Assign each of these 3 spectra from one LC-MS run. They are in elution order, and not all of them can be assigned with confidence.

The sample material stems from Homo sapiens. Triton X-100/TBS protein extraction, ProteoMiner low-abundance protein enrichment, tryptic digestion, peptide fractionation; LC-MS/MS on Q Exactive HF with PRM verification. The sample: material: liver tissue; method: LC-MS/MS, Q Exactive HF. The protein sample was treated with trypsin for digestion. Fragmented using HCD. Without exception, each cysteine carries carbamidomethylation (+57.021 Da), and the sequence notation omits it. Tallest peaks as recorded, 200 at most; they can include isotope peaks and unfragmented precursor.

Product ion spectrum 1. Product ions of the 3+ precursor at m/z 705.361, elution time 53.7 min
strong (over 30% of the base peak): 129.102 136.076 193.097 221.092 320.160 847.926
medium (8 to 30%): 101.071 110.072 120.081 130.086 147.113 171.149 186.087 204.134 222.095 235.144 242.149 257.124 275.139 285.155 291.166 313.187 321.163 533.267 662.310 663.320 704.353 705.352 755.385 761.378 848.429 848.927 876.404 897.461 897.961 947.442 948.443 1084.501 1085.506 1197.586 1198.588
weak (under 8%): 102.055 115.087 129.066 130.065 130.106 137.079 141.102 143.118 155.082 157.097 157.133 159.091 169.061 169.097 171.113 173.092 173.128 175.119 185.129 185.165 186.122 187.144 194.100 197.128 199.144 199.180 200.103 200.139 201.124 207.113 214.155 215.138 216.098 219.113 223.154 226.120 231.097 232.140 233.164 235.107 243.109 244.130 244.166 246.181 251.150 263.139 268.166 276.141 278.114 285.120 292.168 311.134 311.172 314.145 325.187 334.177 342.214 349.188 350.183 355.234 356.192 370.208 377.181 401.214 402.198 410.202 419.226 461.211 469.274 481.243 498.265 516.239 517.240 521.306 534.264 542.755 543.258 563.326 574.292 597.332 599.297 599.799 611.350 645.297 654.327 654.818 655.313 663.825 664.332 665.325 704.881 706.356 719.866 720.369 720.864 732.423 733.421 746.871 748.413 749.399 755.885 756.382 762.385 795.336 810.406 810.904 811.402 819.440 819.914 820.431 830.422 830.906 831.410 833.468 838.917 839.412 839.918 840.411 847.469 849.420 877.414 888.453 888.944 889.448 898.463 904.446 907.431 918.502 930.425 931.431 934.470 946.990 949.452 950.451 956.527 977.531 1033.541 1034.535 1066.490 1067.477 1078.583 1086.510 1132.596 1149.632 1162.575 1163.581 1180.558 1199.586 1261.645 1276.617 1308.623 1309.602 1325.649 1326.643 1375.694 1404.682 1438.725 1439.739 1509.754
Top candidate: GYVVGQALQLHADVENQSGK with an M+1 precursor
Posterior probability: 90%
Alternatives: none
Stretches of unproven order: G1-Y2, G5-Q6
Ions assigned:
* 101.071 = Imm-Q
* 102.055 = Imm-E
* 110.072 = Imm-H
* 129.102 = y(1)-H2O
* 130.086 = y(1)-NH3
* 130.106 = y(1)-H2O iso1
* 136.076 = Imm-Y
* 137.079 = Imm-Y iso1
* 147.113 = y(1)
* 157.097 = int. VG
* 157.133 = int. AL-CO
* 171.149 = int. VV-CO
* 185.129 = int. AL
* 186.087 = int. GQ
* 186.122 = y(2)-H2O
* 193.097 = a(2)
* 194.100 = a(2) iso1
* 199.144 = int. VV
* 200.103 = int. QA
* 204.134 = y(2)
* 214.155 = int. LQ-CO
* 216.098 = int. QS
* 221.092 = b(2)
* 222.095 = b(2) iso1
* 223.154 = int. LH-CO
* 235.144 = int. YV-CO
* 242.149 = int. LQ
* 243.109 = int. NQ
* 251.150 = int. LH
* 257.124 = int. GQA
* 263.139 = int. YV
* 285.155 = int. VGQ
* 291.166 = y(3)
* 292.168 = y(3) iso1
* 313.187 = int. QAL
* 320.160 = b(3)
* 321.163 = b(3) iso1
* 355.234 = int. LQL
* 356.192 = int. VGQA
* 370.208 = int. GQAL
* 401.214 = b(4)-H2O
* 402.198 = y(4)-NH3
* 419.226 = b(4)
* 516.239 = y(5)-NH3
* 517.240 = y(5)-NH3 iso1
* 533.267 = y(5)
* 542.755 = y(10)++
* 543.258 = y(10)++ iso1
* 599.297 = y(11)++
* 599.799 = y(11)++ iso1
* 654.818 = y(12)-NH3++
* 662.310 = y(6)
* 663.320 = y(6) iso1
* 719.866 = y(13)++
* 720.369 = y(13)++ iso1
* 746.871 = y(14)-NH3++
* 755.385 = y(14)++
* 755.885 = y(14)++ iso1
* 756.382 = y(14)++ iso2
* 761.378 = y(7)
* 762.385 = y(7) iso1
* 810.406 = y(15)-H2O++
* 810.904 = y(15)-NH3++
* 811.402 = y(15)-NH3++ iso1
* 838.917 = b(16)-H2O++
* 839.412 = b(16)-NH3++
* 839.918 = b(16)-NH3++ iso1
* 847.926 = b(16)++
* 848.429 = b(16)++ iso1
* 848.927 = b(16)++ iso2
* 876.404 = y(8)
* 877.414 = y(8) iso1
* 888.453 = y(17)-H2O++
* 888.944 = y(17)-NH3++
* 889.448 = y(17)-NH3++ iso1
* 897.461 = y(17)++
* 897.961 = y(17)++ iso1
* 898.463 = y(17)++ iso2
* 946.990 = y(18)++
* 947.442 = y(9)
* 948.443 = y(9) iso1
* 949.452 = y(9) iso2
* 950.451 = y(9) iso3
* 1066.490 = y(10)-H2O
* 1067.477 = y(10)-NH3
* 1084.501 = y(10)
* 1085.506 = y(10) iso1
* 1086.510 = y(10) iso2
* 1180.558 = y(11)-NH3
* 1197.586 = y(11)
* 1198.588 = y(11) iso1
* 1199.586 = y(11) iso2
* 1308.623 = y(12)-NH3
* 1325.649 = y(12)
* 1326.643 = y(12) iso1
* 1438.725 = y(13)
* 1439.739 = y(13) iso1
* 1509.754 = y(14)

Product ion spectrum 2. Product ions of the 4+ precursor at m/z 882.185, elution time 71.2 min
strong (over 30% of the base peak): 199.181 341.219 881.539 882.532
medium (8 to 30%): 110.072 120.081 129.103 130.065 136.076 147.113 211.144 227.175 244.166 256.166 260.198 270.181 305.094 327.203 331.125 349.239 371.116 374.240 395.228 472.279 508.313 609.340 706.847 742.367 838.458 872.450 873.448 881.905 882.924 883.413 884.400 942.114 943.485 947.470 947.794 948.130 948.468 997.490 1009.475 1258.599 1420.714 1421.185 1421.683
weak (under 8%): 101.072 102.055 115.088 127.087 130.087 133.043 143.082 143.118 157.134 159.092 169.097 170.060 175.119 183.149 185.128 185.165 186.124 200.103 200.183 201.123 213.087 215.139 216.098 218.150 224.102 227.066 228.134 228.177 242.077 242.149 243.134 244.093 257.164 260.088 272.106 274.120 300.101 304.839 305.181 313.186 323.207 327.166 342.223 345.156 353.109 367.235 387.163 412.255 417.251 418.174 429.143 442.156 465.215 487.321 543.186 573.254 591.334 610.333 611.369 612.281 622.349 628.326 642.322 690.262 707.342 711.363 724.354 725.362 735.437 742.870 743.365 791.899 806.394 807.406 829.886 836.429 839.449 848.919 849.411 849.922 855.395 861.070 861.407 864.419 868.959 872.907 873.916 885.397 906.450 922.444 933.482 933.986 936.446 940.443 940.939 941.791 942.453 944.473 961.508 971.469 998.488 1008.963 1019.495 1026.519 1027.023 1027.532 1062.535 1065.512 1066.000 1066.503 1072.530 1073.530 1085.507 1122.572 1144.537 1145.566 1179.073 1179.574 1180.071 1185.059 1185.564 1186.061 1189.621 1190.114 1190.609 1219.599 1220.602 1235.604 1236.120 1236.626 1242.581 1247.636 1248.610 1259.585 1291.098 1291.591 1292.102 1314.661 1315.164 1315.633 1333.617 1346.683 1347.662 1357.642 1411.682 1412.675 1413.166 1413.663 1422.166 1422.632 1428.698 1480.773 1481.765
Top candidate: LLQDSGAPDGTLNIIHGQHEAVNFICDHPDIK with an M+1 precursor
Posterior probability: 40%
Alternatives: LLQDSGAPDGTLN(+0.98)IIHGQHEAVNFICDHPDIK (prob. 40%); LLQ(+0.98)DSGAPDGTLNIIHGQHEAVNFICDHPDIK (prob. 5%)
Ions assigned, assuming the first:
* 101.072 = Imm-Q
* 102.055 = Imm-E
* 110.072 = Imm-H
* 120.081 = Imm-F
* 129.103 = y(1)-H2O
* 130.087 = y(1)-NH3
* 133.043 = Imm-C(cam)
* 147.113 = y(1)
* 199.181 = a(2)
* 200.183 = a(2) iso1
* 216.098 = int. SGA
* 227.175 = b(2)
* 228.177 = b(2) iso1
* 242.077 = int. DSG-H2O
* 260.088 = int. DSG
* 260.198 = y(2)
* 331.125 = int. QDS
* 341.219 = int. LNI
* 342.223 = int. LNI iso1
* 472.279 = y(4)
* 591.334 = y(5)-H2O
* 609.340 = y(5)
* 724.354 = y(6)
* 725.362 = y(6) iso1
* 884.400 = y(7)
* 885.397 = y(7) iso1
* 936.446 = b(10)-H2O
* 940.443 = y(16)++
* 940.939 = y(16)++ iso1
* 947.470 = y(25)+++
* 997.490 = y(8)
* 998.488 = y(8) iso1
* 1008.963 = y(17)++
* 1065.512 = y(18)++
* 1144.537 = y(9)
* 1179.073 = y(20)++
* 1179.574 = y(20)++ iso1
* 1180.071 = y(20)++ iso2
* 1235.604 = y(21)++
* 1258.599 = y(10)
* 1314.661 = y(23)++
* 1315.164 = y(23)++ iso1
* 1357.642 = y(11)
* 1411.682 = y(12)-NH3
* 1412.675 = y(12)-NH3 iso1
* 1420.714 = y(25)++
* 1428.698 = y(12)

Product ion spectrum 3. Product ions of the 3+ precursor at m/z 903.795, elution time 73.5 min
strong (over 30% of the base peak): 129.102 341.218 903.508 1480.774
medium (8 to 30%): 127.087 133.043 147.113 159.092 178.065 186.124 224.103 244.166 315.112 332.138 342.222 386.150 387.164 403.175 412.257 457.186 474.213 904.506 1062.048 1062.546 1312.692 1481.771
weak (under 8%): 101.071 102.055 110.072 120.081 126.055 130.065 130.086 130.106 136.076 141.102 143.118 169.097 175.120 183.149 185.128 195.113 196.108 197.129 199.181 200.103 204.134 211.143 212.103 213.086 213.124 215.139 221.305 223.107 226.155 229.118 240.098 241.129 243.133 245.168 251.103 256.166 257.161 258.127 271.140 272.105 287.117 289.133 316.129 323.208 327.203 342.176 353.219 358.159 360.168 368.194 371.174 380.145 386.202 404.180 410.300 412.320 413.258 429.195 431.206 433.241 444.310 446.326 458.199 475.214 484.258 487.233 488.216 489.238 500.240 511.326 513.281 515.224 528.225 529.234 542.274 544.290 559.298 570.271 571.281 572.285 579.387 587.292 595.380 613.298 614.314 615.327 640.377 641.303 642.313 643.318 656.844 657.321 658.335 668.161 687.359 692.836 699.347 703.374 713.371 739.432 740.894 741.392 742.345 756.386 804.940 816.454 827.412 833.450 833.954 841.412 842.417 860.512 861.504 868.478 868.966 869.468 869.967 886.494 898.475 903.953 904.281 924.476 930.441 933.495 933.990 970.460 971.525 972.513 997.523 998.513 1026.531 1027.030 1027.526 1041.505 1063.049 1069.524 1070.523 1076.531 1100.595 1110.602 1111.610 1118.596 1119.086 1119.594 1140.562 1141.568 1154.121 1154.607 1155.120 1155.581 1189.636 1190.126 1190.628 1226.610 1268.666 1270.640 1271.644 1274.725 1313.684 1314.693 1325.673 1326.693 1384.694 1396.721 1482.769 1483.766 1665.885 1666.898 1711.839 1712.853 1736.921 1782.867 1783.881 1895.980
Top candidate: (+43.01)-CKAAIAWEAGKPLCIEEVEVAPPK
Posterior probability: 98%
Alternatives: none
Stretches of unproven order: C1-K2, P12-L13, V18-E19
Ions assigned:
* 102.055 = Imm-E
* 129.102 = y(1)-H2O
* 130.086 = y(1)-NH3
* 130.106 = y(1)-H2O iso1
* 133.043 = Imm-C(cam)
* 141.102 = int. AP-CO
* 147.113 = y(1)
* 159.092 = Imm-W
* 169.097 = int. AP
* 183.149 = int. PL-CO
* 185.128 = int. AI
* 186.124 = int. GK
* 195.113 = int. PP
* 211.143 = int. PL
* 215.139 = int. IE-CO
* 226.155 = y(2)-H2O
* 229.118 = int. EV
* 243.133 = int. IE
* 244.166 = y(2)
* 245.168 = y(2) iso1
* 256.166 = y(5)++
* 257.161 = int. AGK
* 258.127 = int. AW
* 315.112 = b(2)-NH3
* 316.129 = int. WE
* 323.208 = y(3)-H2O
* 327.203 = int. AAIA
* 332.138 = b(2)
* 341.218 = y(3)
* 342.222 = y(3) iso1
* 358.159 = int. EEV
* 371.174 = int. PLC
* 386.150 = b(3)-NH3
* 386.202 = int. EAGK
* 403.175 = b(3)
* 404.180 = b(3) iso1
* 412.257 = y(4)
* 413.258 = y(4) iso1
* 457.186 = b(4)-NH3
* 474.213 = b(4)
* 475.214 = b(4) iso1
* 484.258 = int. PLCI
* 487.233 = b(8)++
* 511.326 = y(5)
* 570.271 = b(5)-NH3
* 587.292 = b(5)
* 641.303 = b(6)-NH3
* 658.335 = b(6)
* 739.432 = y(7)
* 740.894 = y(13)++
* 741.392 = y(13)++ iso1
* 742.345 = int. PLCIEE
* 804.940 = y(14)++
* 833.450 = y(15)++
* 833.954 = y(15)++ iso1
* 868.478 = y(8)
* 868.966 = y(16)++
* 869.468 = y(16)++ iso1
* 869.967 = y(16)++ iso2
* 924.476 = y(17)-H2O++
* 933.495 = y(17)++
* 933.990 = y(17)++ iso1
* 997.523 = y(9)
* 1026.531 = y(18)++
* 1027.030 = y(18)++ iso1
* 1027.526 = y(18)++ iso2
* 1062.048 = y(19)++
* 1062.546 = y(19)++ iso1
* 1063.049 = y(19)++ iso2
* 1110.602 = y(10)
* 1111.610 = y(10) iso1
* 1118.596 = y(20)++
* 1140.562 = b(20)-H2O++
* 1154.121 = y(21)++
* 1189.636 = y(22)++
* 1270.640 = y(11)
* 1271.644 = y(11) iso1
* 1480.774 = y(13)
* 1481.771 = y(13) iso1
* 1482.769 = y(13) iso2
* 1483.766 = y(13) iso3
* 1665.885 = y(15)
* 1666.898 = y(15) iso1
* 1736.921 = y(16)